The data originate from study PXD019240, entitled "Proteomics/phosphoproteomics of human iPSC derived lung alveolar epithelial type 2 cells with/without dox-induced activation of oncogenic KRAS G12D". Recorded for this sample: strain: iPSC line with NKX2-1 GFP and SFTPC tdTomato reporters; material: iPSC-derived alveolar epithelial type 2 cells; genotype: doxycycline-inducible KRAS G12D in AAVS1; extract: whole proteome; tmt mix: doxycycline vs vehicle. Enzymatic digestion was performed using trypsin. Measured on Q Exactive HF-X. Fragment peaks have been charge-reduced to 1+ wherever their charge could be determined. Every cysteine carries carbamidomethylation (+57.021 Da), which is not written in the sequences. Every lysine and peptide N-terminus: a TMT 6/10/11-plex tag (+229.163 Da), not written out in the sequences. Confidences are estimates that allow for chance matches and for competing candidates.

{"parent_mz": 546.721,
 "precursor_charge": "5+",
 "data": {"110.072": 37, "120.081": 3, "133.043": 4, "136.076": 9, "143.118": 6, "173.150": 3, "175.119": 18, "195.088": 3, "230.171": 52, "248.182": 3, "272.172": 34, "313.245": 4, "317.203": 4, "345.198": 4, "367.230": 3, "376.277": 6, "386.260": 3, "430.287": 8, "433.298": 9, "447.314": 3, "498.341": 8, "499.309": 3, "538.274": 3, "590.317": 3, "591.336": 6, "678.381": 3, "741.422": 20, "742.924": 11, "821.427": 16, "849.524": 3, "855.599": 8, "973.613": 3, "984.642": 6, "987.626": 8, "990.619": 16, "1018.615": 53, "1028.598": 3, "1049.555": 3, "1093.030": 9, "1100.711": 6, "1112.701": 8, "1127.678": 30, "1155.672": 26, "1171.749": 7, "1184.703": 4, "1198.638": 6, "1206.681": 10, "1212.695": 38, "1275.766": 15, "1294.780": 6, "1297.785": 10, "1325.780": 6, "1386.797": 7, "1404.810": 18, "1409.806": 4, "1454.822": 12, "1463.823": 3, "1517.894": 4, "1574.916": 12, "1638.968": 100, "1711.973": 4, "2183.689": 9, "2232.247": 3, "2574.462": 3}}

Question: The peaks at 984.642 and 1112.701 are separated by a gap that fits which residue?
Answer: The gap is 128.059, which matches glutamine (Q), residue mass 128.059.

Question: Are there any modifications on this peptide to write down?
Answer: Modifications to report: none.

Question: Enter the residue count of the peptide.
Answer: 17 amino acid residues.

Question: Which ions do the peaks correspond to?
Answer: imm. H (110.072); imm. C(cam) (133.043); imm. Y (136.076); y1 (175.119); int(HG) (195.088); cleaved tag (230.171); b1 (317.203); b2 (430.287); y4 (498.341); b3 (590.317); y5 (855.599); y6 (984.642); a5 (990.619); b5 (1018.615); y7 (1112.701); a6 (1127.678); b6 (1155.672); a7 (1184.703); b7 (1212.695); y8 (1275.766); a8 (1297.785); b8 (1325.780); y9-18 (1386.797); y9 (1404.810); b9 (1454.822); y10 (1517.894); y11 (1574.916); y12 (1711.973); b13 (2232.247)

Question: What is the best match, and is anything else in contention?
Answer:
- SLCAKHGIEYQEKPLLR (99%)

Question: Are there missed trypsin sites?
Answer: The chain stayed uncut after K5, which makes 1.